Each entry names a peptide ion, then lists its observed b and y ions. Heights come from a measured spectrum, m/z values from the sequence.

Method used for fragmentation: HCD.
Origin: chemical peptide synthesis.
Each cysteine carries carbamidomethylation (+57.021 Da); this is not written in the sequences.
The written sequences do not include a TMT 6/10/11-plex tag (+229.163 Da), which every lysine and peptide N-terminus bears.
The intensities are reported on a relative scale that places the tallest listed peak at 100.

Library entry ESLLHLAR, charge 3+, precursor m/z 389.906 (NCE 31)
#1 175.119 = 48 (y1)
#2 246.156 = 35 (y2)
#3 248.653 = 75 (y4 2+)
#4 305.195 = 4 (y5 2+)
#5 359.240 = 100 (y3)
#6 405.240 = 7 (b5 2+)
#7 446.245 = 68 (b2)
#8 496.299 = 82 (y4)
#9 497.300 = 24 (b7 2+)
#10 559.329 = 60 (b3)
#11 609.383 = 15 (y5)
#12 672.413 = 32 (b4)

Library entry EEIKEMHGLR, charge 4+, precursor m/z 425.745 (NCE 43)
#1 175.119 = 62 (y1)
#2 241.645 = 39 (y4 2+)
#3 288.203 = 9 (y2)
#4 307.166 = 2 (y5 2+)
#5 345.224 = 100 (y3)
#6 359.213 = 43 (b1)
#7 479.802 = 69 (b4 2+)
#8 482.283 = 48 (y4)
#9 488.255 = 86 (b2)
#10 544.324 = 55 (b5 2+)
#11 550.316 = 6 (y7 2+)
#12 601.339 = 14 (b3)
#13 606.858 = 1 (y8 2+)
#14 609.844 = 4 (b6 2+)
#15 613.324 = 10 (y5)
#16 671.379 = 1 (y9 2+)
#17 742.366 = 5 (y6)

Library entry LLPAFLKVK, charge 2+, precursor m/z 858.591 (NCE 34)
#1 343.254 = 71 (b1)
#2 376.276 = 18 (y1)
#3 456.338 = 100 (b2)
#4 475.344 = 7 (y2)
#5 621.423 = 5 (b7 2+)
#6 624.428 = 5 (b4)
#7 630.926 = 42 (y7 2+)
#8 670.957 = 11 (b8 2+)
#9 687.468 = 23 (y8 2+)
#10 771.497 = 8 (b5)
#11 832.602 = 8 (y3)
#12 945.686 = 4 (y4)
#13 1092.755 = 6 (y5)
#14 1260.844 = 58 (y7)
#15 1373.928 = 9 (y8)

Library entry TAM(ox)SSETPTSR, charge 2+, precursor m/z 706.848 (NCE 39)
#1 175.119 = 67 (y1)
#2 262.151 = 13 (y2)
#3 331.218 = 73 (b1)
#4 363.199 = 4 (y3)
#5 402.255 = 50 (b2)
#6 460.251 = 57 (y4)
#7 549.290 = 10 (b3)
#8 561.299 = 100 (y5)
#9 636.322 = 12 (b4)
#10 690.342 = 17 (y6)
#11 723.354 = 8 (b5)
#12 777.374 = 52 (y7)
#13 852.397 = 30 (b6)
#14 864.406 = 44 (y8)
#15 953.445 = 26 (b7)
#16 1082.478 = 5 (y10)
#17 1151.545 = 5 (b9)

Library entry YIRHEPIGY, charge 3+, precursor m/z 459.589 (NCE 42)
#1 182.081 = 100 (y1)
#2 239.103 = 26 (y2)
#3 331.713 = 56 (b3 2+)
#4 393.234 = 36 (b1)
#5 400.242 = 43 (b4 2+)
#6 464.764 = 54 (b5 2+)
#7 506.318 = 30 (b2)
#8 513.290 = 53 (b6 2+)
#9 569.832 = 5 (b7 2+)
#10 598.343 = 3 (b8 2+)
#11 662.419 = 47 (b3)
#12 799.478 = 2 (b4)
#13 871.442 = 4 (y7)
#14 928.520 = 5 (b5)

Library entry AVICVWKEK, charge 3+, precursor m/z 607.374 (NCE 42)
#1 301.207 = 100 (b1)
#2 376.276 = 54 (y1)
#3 400.276 = 92 (b2)
#4 431.792 = 8 (y3 2+)
#5 505.318 = 40 (y2)
#6 513.360 = 46 (b3)
#7 524.831 = 15 (y4 2+)
#8 574.366 = 10 (y5 2+)
#9 654.381 = 17 (y6 2+)
#10 658.402 = 7 (b7 2+)
#11 673.390 = 43 (b4)
#12 710.923 = 17 (y7 2+)
#13 722.923 = 6 (b8 2+)
#14 760.457 = 10 (y8 2+)
#15 772.459 = 25 (b5)
#16 862.576 = 13 (y3)
#17 958.538 = 7 (b6)
#18 1048.656 = 13 (y4)
#19 1147.724 = 5 (y5)
#20 1307.755 = 9 (y6)
#21 1420.839 = 1 (y7)

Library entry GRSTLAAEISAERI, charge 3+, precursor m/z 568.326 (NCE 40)
#1 132.102 = 9 (y1)
#2 222.150 = 14 (b2 2+)
#3 265.666 = 6 (b3 2+)
#4 288.203 = 23 (y2)
#5 316.190 = 10 (b4 2+)
#6 372.732 = 15 (b5 2+)
#7 408.250 = 26 (b6 2+)
#8 443.769 = 21 (b7 2+)
#9 488.283 = 9 (y4)
#10 508.290 = 100 (b8 2+)
#11 564.832 = 31 (b9 2+)
#12 575.315 = 82 (y5)
#13 608.348 = 41 (b10 2+)
#14 643.867 = 22 (b11 2+)
#15 688.399 = 37 (y6)
#16 708.388 = 24 (b12 2+)
#17 708.894 = 20 (y13 2+)
#18 815.494 = 6 (b6)
#19 817.441 = 16 (y7)
#20 888.479 = 19 (y8)
#21 959.516 = 21 (y9)
#22 1015.573 = 13 (b8)

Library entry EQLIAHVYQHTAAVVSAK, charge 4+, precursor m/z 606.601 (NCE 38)
#1 359.213 = 2 (b1)
#2 376.276 = 49 (y1)
#3 447.313 = 33 (y2)
#4 461.271 = 31 (b6 2+)
#5 468.600 = 2 (y11 3+)
#6 483.600 = 17 (b10 3+)
#7 487.271 = 15 (b2)
#8 510.806 = 24 (b7 2+)
#9 517.282 = 31 (b11 3+)
#10 534.345 = 100 (y3)
#11 540.961 = 22 (b12 3+)
#12 564.640 = 23 (b13 3+)
#13 592.337 = 14 (b8 2+)
#14 600.355 = 23 (b3)
#15 633.413 = 48 (y4)
#16 656.367 = 41 (b9 2+)
#17 713.440 = 15 (b4)
#18 724.896 = 9 (b10 2+)
#19 732.482 = 12 (y5)
#20 775.420 = 4 (b11 2+)
#21 784.477 = 29 (b5)
#22 803.519 = 8 (y6)
#23 810.938 = 5 (b12 2+)
#24 846.457 = 10 (b13 2+)
#25 874.556 = 6 (y7)
#26 921.536 = 4 (b6)

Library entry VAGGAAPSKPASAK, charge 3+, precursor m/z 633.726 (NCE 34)
#1 329.239 = 76 (b1)
#2 351.721 = 4 (y5 2+)
#3 376.276 = 22 (y1)
#4 400.276 = 31 (b2)
#5 447.313 = 14 (y2)
#6 457.297 = 11 (b3)
#7 514.319 = 10 (b4)
#8 530.350 = 12 (y6 2+)
#9 534.345 = 21 (y3)
#10 585.356 = 50 (b5)
#11 599.371 = 100 (b9 2+)
#12 605.382 = 10 (y4)
#13 622.392 = 66 (y8 2+)
#14 647.898 = 2 (b10 2+)
#15 656.393 = 44 (b6)
#16 657.911 = 15 (y9 2+)
#17 683.416 = 9 (b11 2+)
#18 693.429 = 4 (y10 2+)
#19 702.435 = 100 (y5)
#20 721.940 = 4 (y11 2+)
#21 726.932 = 5 (b12 2+)
#22 750.451 = 16 (y12 2+)
#23 762.451 = 3 (b13 2+)
#24 785.969 = 36 (y13 2+)
#25 840.478 = 3 (b8)
#26 1059.693 = 2 (y6)
#27 1243.777 = 6 (y8)

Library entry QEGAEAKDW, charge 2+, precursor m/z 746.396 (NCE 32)
#1 358.229 = 24 (b1)
#2 487.271 = 25 (b2)
#3 544.293 = 5 (b3)
#4 586.837 = 17 (b7 2+)
#5 615.330 = 8 (b4)
#6 644.351 = 100 (b8 2+)
#7 677.382 = 8 (y3)
#8 744.373 = 22 (b5)
#9 748.419 = 17 (y4)
#10 815.410 = 9 (b6)
#11 877.462 = 6 (y5)
#12 948.499 = 6 (y6)
#13 1005.520 = 21 (y7)
#14 1134.563 = 19 (y8)
#15 1287.694 = 1 (b8)

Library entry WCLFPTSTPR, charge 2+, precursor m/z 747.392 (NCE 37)
#1 175.119 = 27 (y1)
#2 272.172 = 35 (y2)
#3 373.219 = 6 (y3)
#4 416.250 = 35 (b1)
#5 460.251 = 5 (y4)
#6 576.280 = 63 (b2)
#7 658.352 = 51 (y6)
#8 689.364 = 79 (b3)
#9 805.420 = 27 (y7)
#10 836.433 = 100 (b4)
#11 918.504 = 26 (y8)
#12 1078.535 = 51 (y9)
#13 1121.565 = 8 (b7)
#14 1222.613 = 8 (b8)

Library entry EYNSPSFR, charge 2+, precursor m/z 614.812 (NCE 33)
#1 175.119 = 100 (y1)
#2 322.187 = 9 (y2)
#3 359.213 = 66 (b1)
#4 409.219 = 3 (y3)
#5 506.272 = 26 (y4)
#6 522.276 = 20 (b2)
#7 593.304 = 21 (y5)
#8 636.319 = 48 (b3)
#9 707.347 = 23 (y6)
#10 723.351 = 85 (b4)
#11 870.410 = 49 (y7)
#12 907.436 = 52 (b6)
#13 1054.504 = 24 (b7)